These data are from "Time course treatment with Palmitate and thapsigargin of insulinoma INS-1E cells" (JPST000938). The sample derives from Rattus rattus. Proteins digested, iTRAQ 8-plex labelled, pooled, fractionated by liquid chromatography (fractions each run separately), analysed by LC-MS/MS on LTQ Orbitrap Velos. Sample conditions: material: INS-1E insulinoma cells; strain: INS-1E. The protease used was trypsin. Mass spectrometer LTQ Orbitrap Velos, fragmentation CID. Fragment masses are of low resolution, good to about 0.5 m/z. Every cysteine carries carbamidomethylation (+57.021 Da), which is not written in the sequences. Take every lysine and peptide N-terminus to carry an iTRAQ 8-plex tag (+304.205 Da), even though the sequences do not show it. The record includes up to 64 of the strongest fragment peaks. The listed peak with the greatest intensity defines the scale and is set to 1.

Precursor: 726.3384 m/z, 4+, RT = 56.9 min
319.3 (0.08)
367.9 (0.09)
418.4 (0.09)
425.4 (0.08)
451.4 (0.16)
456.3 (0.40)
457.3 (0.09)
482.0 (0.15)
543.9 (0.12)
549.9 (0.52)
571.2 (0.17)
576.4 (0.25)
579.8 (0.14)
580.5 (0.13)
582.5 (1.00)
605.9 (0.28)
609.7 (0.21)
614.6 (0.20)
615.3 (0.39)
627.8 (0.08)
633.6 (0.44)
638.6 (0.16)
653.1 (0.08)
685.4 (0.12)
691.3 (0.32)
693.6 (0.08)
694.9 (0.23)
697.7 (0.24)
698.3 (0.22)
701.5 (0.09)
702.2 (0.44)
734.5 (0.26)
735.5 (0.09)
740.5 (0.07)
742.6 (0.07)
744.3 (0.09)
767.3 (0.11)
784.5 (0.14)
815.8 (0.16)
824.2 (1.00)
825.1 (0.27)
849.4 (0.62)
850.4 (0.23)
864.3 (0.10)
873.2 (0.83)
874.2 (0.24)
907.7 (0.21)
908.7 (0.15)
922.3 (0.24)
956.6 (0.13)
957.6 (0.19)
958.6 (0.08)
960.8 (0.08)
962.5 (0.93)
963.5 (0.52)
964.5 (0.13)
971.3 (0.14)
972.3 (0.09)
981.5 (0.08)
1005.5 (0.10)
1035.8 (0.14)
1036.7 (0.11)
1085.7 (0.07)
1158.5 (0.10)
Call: RDS(ph)FDDRGPSLNPVLDYDHGSR
Match confidence: 70%
Alternatives: RDSFDDRGPS(ph)LNPVLDYDHGSR, probability 20%
Too few site-determining ions to place the modification firmly.
Neutral mass: 2901.324 Da
Ion assignments under the best match: 319.3 -> y_3, 456.3 -> y_4, 734.5 -> y_6, 367.9 -> y_6^2+, 849.4 -> y_7, 962.5 -> y_8, 482.0 -> y_8^2+, 1158.5 -> y_10, 693.6 -> y_12^2+, 633.6 -> y_17^3+, 576.4 -> b_2, 1005.5 -> b_5, 873.2 -> b_12^2+, 582.5 -> b_12^3+, 971.3 -> b_14^2+, 824.2 -> b_12-H3PO4^2+, 549.9 -> b_12-H3PO4^3+, 922.3 -> b_14-H3PO4^2+, 691.3 -> b_16-H3PO4^3+, 702.2 -> precursor-H3PO4^4+, 457.3 -> y_4 iso1, 735.5 -> y_6 iso1, 850.4 -> y_7 iso1, 963.5 -> y_8 iso1